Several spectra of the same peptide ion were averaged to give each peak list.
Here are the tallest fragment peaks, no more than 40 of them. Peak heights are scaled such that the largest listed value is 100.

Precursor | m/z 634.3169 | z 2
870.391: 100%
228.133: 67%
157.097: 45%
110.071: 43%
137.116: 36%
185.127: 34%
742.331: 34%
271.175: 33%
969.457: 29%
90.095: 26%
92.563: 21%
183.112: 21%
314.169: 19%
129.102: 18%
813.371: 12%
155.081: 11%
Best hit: VGAAVGAGAGNEER(+10) [confident]
Elemental formula: C44[13C]6H84N14[15N]4O20 | Bond coverage: 8 of 13
Assignments:
  185.127 y1
  314.169 y2
  742.331 y7
  813.371 y8
  870.391 y9
  969.457 y10
  157.097 b2
  228.133 b3
  129.102 a2

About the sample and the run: Organism: Escherichia coli. These are HCD spectra.